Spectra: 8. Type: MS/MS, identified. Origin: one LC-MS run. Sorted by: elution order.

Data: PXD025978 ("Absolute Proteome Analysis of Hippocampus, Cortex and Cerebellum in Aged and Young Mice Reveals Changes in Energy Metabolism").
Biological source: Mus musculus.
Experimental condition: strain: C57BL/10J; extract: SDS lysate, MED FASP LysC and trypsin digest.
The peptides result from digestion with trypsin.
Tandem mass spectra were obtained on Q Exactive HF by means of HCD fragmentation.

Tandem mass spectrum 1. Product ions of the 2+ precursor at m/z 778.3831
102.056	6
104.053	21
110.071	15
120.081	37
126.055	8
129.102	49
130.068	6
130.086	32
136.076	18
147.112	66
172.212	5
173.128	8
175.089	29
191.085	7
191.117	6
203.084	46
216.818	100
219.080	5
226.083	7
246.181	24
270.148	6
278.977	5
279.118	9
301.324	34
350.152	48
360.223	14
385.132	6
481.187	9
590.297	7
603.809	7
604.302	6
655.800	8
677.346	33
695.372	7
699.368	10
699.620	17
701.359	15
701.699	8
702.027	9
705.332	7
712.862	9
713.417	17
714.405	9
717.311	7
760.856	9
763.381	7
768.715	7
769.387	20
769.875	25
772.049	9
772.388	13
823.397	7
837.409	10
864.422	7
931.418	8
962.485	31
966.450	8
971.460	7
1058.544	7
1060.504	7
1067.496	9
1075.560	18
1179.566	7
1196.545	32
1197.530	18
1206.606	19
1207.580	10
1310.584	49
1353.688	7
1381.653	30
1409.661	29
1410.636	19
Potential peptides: {"MAFMISRETENVK": "99%"}
Cleavages seen: 11 of 12
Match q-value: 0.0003
Stretches of unproven order: S6-R7
Peaks accounted for:
147.112,y1+
246.181,y2+
360.223,y3+
962.485,y8+
1075.560,y9+
1206.606,y10+
603.809,y10++
1353.688,y11+
677.346,y11++
712.862,y12++
203.084,b2+
350.152,b3+
481.187,b4+
837.409,b7+
966.450,b8+
1067.496,b9+
1196.545,b10+
1310.584,b11+
655.800,b11++
1409.661,b12+
705.332,b12++
129.102,y1-H2O+
130.086,y1-NH3+
1058.544,y9-NH3+
175.089,a2+
1381.653,a12+
769.387,p-H2O++
769.875,p-NH3++
279.118,internal FM
102.056,imm E
104.053,imm M
120.081,imm F

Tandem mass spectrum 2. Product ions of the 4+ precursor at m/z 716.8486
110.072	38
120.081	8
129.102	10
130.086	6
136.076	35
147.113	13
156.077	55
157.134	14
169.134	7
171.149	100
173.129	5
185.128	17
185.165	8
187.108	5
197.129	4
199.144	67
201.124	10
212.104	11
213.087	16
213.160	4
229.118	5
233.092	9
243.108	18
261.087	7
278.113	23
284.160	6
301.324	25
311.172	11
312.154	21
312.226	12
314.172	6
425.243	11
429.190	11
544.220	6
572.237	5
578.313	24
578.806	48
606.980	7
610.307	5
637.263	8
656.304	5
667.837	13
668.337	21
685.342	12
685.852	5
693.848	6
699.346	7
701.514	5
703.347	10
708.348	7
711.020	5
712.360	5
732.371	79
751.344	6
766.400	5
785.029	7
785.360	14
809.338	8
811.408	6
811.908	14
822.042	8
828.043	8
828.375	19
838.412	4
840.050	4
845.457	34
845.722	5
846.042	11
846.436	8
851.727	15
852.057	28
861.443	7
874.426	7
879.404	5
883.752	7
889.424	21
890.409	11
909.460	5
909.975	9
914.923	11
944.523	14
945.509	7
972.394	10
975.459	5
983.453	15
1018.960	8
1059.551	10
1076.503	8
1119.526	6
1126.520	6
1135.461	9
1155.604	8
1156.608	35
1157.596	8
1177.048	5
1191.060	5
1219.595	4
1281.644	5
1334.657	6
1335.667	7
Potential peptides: {"VVLAETTNAHATLTGLHYYHQDWSH": "99%"}
Cleavages seen: 16 of 24
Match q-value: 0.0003
Stretches of unproven order: T7-N8, T12-H17, H20-Q21
Peaks accounted for:
156.077,y1+
243.108,y2+
429.190,y3+
544.220,y4+
809.338,y6+
972.394,y7+
1135.461,y8+
879.404,y14++
914.923,y15++
983.453,y16++
1018.960,y17++
1126.520,y19++
751.344,y19+++
1177.048,y20++
785.029,y20+++
828.043,y21+++
851.727,y22+++
889.424,y23+++
199.144,b2+
312.226,b3+
811.408,b8-NH3+
171.149,a2+
314.172,internal LAE
110.072,imm H
136.076,imm Y
785.360,y20+++ isotope
828.375,y21+++ isotope
852.057,y22+++ isotope

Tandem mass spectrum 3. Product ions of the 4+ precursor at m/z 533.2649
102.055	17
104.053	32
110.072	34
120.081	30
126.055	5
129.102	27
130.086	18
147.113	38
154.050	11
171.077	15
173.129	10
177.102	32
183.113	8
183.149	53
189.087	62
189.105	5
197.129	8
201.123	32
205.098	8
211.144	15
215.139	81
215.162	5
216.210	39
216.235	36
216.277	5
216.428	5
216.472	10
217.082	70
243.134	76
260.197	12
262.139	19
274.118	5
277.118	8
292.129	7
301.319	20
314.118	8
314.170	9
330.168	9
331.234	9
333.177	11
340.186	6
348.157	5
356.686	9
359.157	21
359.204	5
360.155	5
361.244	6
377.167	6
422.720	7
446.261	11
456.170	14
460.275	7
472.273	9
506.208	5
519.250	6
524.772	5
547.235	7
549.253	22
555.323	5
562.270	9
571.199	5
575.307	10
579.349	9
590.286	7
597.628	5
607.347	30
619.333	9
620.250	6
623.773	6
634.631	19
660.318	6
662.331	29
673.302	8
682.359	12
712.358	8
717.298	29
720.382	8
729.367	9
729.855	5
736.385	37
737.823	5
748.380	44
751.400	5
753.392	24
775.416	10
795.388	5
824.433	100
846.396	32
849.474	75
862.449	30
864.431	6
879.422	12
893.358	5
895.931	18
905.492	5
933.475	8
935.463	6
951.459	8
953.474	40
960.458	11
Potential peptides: {"PIEVCMYREPSLHEIGEK": "99%"}
Cleavages seen: 9 of 17
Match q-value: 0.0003
Stretches of unproven order: P1-I2, C5-M6, Y7-L12, G16-E17
Peaks accounted for:
147.113,y1+
333.177,y3+
446.261,y4+
575.307,y5+
712.358,y6+
356.686,y6++
729.367,y12++
846.396,y14++
895.931,y15++
597.628,y15+++
960.458,y16++
211.144,b2+
340.186,b3+
673.302,b6+
519.250,b13+++
562.270,b14+++
129.102,y1-H2O+
130.086,y1-NH3+
951.459,y16-H2O++
183.149,a2+
102.055,imm E
104.053,imm M
110.072,imm H

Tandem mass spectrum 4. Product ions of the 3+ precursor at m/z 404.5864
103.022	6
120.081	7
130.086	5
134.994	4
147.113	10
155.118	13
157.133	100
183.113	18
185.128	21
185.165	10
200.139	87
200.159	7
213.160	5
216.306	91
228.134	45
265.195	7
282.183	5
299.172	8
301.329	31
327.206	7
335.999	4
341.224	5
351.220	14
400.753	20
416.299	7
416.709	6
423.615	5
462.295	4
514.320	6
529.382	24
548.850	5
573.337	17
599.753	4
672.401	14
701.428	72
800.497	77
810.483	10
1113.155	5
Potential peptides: {"ALNIVGDLLRK": "99%"}
Cleavages seen: 7 of 10
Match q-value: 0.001
Stretches of unproven order: A1-L2, G6-D7, L9-R10
Peaks accounted for:
147.113,y1+
416.299,y3+
529.382,y4+
265.195,y4++
701.428,y6+
351.220,y6++
800.497,y7+
400.753,y7++
514.320,y9++
185.128,b2+
299.172,b3+
130.086,y1-NH3+
200.139,y3-NH3++
157.133,a2+
185.165,internal IV-CO
213.160,internal IV
228.134,internal LN
327.206,internal NIV

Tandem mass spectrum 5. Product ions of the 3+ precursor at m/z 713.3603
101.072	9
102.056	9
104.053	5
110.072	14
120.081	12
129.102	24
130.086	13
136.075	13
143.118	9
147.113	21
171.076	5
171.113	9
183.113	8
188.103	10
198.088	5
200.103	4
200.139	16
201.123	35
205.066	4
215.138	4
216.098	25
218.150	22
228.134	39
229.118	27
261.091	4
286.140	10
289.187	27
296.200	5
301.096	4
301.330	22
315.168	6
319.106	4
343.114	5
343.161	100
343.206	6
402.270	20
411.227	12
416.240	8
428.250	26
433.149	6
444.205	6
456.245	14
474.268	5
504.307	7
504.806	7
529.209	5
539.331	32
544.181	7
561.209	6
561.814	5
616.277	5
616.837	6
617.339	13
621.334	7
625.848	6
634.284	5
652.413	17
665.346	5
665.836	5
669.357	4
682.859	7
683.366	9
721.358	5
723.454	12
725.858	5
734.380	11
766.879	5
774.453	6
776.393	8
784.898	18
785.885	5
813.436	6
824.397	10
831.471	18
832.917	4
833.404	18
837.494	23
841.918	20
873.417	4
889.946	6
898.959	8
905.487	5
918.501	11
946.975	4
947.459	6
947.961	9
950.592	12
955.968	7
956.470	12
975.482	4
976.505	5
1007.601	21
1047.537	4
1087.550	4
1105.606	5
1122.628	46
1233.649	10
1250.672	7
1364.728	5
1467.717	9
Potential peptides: {"GGIDINTCNQN(deam)GLNALHLAAK": "99%"}
Cleavages seen: 17 of 20
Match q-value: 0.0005
Stretches of unproven order: G1-I3, G12-L13
Peaks accounted for:
147.113,y1+
218.150,y2+
289.187,y3+
402.270,y4+
539.331,y5+
652.413,y6+
723.454,y7+
837.494,y8+
1007.601,y10+
504.307,y10++
1122.628,y11+
561.814,y11++
1250.672,y12+
625.848,y12++
1364.728,y13+
682.859,y13++
734.380,y14++
784.898,y15++
841.918,y16++
955.968,y18++
228.134,b3+
343.161,b4+
456.245,b5+
129.102,y1-H2O+
130.086,y1-NH3+
201.123,y2-NH3+
1105.606,y11-NH3+
1233.649,y12-NH3+
617.339,y12-NH3++
725.858,y14-NH3++
776.393,y15-NH3++
832.917,y16-H2O++
833.404,y16-NH3++
889.946,y17-NH3++
946.975,y18-H2O++
947.459,y18-NH3++
200.139,a3+
315.168,a4+
428.250,a5+
143.118,internal GI-CO
171.113,internal GI
188.103,internal NT-CO
198.088,internal NT-H2O
205.066,internal TC
216.098,internal NT
229.118,internal ID
286.140,internal GID
301.096,internal NTC-H2O
319.106,internal NTC
433.149,internal NTCN
444.205,internal DINT
101.072,imm Q
110.072,imm H
504.806,y10++ isotope
683.366,y13++ isotope
947.961,y18-NH3++ isotope
956.470,y18++ isotope

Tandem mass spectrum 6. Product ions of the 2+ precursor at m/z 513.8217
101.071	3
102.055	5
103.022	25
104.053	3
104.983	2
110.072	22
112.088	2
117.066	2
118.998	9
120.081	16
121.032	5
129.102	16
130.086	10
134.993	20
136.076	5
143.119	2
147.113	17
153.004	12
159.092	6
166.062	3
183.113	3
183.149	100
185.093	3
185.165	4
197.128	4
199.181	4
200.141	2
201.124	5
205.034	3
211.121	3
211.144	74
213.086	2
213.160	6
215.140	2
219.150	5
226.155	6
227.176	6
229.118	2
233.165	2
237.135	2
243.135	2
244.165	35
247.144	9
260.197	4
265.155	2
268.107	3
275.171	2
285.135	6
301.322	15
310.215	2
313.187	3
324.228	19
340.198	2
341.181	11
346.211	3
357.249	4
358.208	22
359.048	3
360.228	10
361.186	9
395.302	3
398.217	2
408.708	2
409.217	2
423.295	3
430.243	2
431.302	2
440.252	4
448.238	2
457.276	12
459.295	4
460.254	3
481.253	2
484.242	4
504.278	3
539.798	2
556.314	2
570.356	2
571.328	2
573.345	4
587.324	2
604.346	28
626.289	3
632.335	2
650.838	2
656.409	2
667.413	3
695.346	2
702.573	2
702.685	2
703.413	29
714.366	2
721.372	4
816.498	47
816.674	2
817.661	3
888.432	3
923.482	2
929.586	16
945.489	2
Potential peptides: {"PLLVFVNPK": "99%"}
Cleavages seen: 8 of 8
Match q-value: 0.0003
Stretches of unproven order: none
Peaks accounted for:
147.113,y1+
244.165,y2+
358.208,y3+
457.276,y4+
604.346,y5+
703.413,y6+
816.498,y7+
929.586,y8+
211.144,b2+
324.228,b3+
423.295,b4+
129.102,y1-H2O+
130.086,y1-NH3+
226.155,y2-H2O+
340.198,y3-H2O+
341.181,y3-NH3+
440.252,y4-NH3+
587.324,y5-NH3+
183.149,a2+
395.302,a4+
185.165,internal LV-CO
199.181,internal LL-CO
213.160,internal LV
219.150,internal VF-CO
227.176,internal LL
247.144,internal VF
346.211,internal VFV
360.228,internal LVF
361.186,internal FVN
459.295,internal LVFV
460.254,internal VFVN
120.081,imm F

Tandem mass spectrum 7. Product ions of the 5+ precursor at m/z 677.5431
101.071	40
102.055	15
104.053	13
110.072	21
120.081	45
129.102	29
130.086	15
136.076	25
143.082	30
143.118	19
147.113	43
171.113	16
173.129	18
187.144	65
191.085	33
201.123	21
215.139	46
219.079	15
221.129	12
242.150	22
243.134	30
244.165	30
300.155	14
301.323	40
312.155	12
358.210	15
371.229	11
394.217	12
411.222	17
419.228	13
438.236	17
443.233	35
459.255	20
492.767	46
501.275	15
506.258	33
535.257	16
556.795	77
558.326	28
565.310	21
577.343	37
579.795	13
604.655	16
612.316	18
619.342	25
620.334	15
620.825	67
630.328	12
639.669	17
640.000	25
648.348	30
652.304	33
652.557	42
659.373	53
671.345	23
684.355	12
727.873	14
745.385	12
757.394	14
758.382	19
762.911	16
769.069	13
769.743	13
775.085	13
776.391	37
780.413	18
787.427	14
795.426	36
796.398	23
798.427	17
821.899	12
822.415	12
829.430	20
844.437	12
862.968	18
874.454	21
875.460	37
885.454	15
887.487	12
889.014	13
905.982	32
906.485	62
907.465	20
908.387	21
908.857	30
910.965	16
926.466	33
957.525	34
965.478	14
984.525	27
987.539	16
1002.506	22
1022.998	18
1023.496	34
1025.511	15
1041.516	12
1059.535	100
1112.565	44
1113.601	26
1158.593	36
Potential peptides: {"HYRSVELVQQVDEDDAIYHVISPALSGNTK": "90%"}
Cleavages seen: 13 of 29
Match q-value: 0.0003
Stretches of unproven order: H1-L7, E13-V20, P23-A24, G27-T29
Peaks accounted for:
147.113,y1+
419.228,y4+
506.258,y5+
619.342,y6+
787.427,y8+
394.217,y8++
874.454,y9+
987.539,y10+
965.478,y18++
1022.998,y19++
885.454,b7+
443.233,b7++
984.525,b8+
492.767,b8++
1112.565,b9+
556.795,b9++
620.825,b10++
727.873,b12++
129.102,y1-H2O+
130.086,y1-NH3+
612.316,b10-NH3++
300.155,internal DAI
101.071,imm Q
102.055,imm E
110.072,imm H
136.076,imm Y
1023.496,y19++ isotope

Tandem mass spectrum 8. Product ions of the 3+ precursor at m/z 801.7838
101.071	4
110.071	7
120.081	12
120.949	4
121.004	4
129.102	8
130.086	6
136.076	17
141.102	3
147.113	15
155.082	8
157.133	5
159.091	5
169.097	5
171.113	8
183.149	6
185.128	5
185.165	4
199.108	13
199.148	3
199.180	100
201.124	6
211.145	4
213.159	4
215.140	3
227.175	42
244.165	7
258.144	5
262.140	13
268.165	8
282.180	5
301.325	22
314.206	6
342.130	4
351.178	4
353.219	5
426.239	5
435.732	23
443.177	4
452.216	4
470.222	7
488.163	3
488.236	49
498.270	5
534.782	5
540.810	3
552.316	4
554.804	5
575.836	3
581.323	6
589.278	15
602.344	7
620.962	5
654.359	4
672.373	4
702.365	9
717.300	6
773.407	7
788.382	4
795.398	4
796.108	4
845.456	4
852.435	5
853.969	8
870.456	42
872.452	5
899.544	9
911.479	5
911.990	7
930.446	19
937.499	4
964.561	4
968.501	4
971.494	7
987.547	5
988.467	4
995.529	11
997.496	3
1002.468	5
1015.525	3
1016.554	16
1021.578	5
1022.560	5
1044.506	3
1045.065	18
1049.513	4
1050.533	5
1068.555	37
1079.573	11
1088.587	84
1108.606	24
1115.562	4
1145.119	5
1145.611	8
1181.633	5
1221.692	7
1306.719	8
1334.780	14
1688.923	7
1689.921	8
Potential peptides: {"LLSGPLDQVRAALPTPALTPEDK picked at isotope +1": "99%"}
Cleavages seen: 17 of 22
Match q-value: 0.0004
Stretches of unproven order: P5-L6, Q8-A11, P20-E21
Peaks accounted for:
147.113,y1+
262.140,y2+
488.236,y4+
589.278,y5+
702.365,y6+
773.407,y7+
870.456,y8+
435.732,y8++
971.494,y9+
1068.555,y10+
534.782,y10++
1181.633,y11+
853.969,y16++
911.479,y17++
1016.554,y19++
1045.065,y20++
1088.587,y21++
1145.119,y22++
227.175,b2+
314.206,b3+
575.836,b11++
1221.692,b12+
1334.780,b13+
129.102,y1-H2O+
130.086,y1-NH3+
470.222,y4-H2O+
852.435,y8-H2O+
1050.533,y10-H2O+
1688.923,y16-H2O+
1689.921,y16-NH3+
845.456,y16-NH3++
1079.573,y21-H2O++
353.219,b4-H2O+
602.344,b12-H2O++
199.180,a2+
141.102,internal PA-CO
155.082,internal GP
157.133,internal AL-CO
169.097,internal PA
171.113,internal PT-CO
183.149,internal PL-CO
185.128,internal AL
199.108,internal PT
201.124,internal LS
211.145,internal PL
215.140,internal LT
258.144,internal LSG
268.165,internal GPL
282.180,internal ALP
342.130,internal PED
443.177,internal TPED
101.071,imm Q
1145.611,y22++ isotope